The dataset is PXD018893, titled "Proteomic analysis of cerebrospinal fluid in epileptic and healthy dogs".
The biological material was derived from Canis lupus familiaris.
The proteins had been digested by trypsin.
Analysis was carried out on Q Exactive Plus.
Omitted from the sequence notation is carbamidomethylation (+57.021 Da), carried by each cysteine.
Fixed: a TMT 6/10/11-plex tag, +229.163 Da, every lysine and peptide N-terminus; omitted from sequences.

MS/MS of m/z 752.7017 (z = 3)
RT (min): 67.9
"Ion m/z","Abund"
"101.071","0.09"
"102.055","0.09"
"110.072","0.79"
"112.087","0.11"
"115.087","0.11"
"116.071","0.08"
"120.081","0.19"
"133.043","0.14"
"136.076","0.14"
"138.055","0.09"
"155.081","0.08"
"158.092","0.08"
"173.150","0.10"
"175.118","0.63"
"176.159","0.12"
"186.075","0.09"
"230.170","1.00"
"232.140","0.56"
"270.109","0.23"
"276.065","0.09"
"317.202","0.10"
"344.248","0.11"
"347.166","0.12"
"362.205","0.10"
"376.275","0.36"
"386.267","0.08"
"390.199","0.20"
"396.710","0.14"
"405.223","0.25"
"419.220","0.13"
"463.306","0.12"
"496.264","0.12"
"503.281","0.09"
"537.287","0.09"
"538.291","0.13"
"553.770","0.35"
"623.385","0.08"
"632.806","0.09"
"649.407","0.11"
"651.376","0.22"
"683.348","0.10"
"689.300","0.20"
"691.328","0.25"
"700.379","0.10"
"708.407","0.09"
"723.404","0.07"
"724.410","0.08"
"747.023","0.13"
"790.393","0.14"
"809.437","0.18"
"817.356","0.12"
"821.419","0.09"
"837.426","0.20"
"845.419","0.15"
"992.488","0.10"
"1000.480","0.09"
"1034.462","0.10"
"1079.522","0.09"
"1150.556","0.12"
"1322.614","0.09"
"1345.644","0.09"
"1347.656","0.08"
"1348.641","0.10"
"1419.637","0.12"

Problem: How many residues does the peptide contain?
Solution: The peptide is 18 residues long.

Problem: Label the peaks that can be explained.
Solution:
- tag ion, 230.170
- immonium H, 110.072
- y1, 175.118
- b8 2+, 553.770
- int. PGD, 270.109
- b5, 837.426
- immonium F, 120.081
- a5, 809.437
- y7, 845.419
- immonium C(cam), 133.043
- p-NH3 3+, 747.023
- b5 2+, 419.220
- b7 2+, 496.264
- y10, 1150.556
- y13, 1419.637
- immonium R-NH3, 112.087
- b4-NH3, 683.348
- y8, 992.488
- b4, 700.379
- b10 2+, 632.806
- y9, 1079.522
- y4-NH3, 537.287
- immonium E, 102.055
- y12, 1322.614
- y1-NH3, 158.092
- b1, 386.267

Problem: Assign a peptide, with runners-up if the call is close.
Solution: RPCGHPGDASFGSFHLER
Est. probability: 0.99
Lower-ranked matches: none in contention

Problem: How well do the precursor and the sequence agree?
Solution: Error -1.1 ppm vs. calculated m/z 752.7025.

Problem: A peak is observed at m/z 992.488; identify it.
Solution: The signal at m/z 992.488 is annotated y8: the last 8 residues (FGSFHLER), charge 1+.